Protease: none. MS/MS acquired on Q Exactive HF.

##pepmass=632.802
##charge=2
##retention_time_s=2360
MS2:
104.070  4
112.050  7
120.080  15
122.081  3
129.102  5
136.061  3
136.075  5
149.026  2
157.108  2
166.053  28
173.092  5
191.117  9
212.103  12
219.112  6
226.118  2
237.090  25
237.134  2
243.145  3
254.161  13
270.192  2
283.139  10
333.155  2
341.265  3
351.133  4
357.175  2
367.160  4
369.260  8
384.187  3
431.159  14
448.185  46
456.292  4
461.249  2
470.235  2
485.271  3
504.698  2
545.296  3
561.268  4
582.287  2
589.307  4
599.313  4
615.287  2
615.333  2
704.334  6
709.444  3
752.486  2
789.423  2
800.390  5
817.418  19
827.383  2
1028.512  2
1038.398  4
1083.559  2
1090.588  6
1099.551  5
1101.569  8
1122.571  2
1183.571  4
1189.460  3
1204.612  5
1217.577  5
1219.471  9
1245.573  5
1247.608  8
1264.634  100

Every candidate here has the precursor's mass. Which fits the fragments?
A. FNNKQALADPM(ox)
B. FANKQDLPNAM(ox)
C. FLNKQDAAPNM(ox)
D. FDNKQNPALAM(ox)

FANKQDLPNAM(ox), labeled B. b and y ions matched in the spectrum: 2 for A, 13 for B, 4 for C and 4 for D.

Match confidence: 99%
Assigned peaks:
166.053,y1 +M(ox)
237.090,y2 +A
351.133,y3 +N
448.185,y4 +P
561.268,y5 +L
219.112,b2 +FA
333.155,b3 +N
461.249,b4 +K
589.307,b5 +Q
704.334,b6 +D
817.418,b7 +L
1028.512,b9 +PN
1099.551,b10 +A
173.092,y2-CH4SO
384.187,y4-CH4SO
431.159,y4-NH3
800.390,b7-NH3
191.117,a2
789.423,a7
283.139,internal PNA
357.175,internal QDL
485.271,internal KQDL
120.080,Imm-F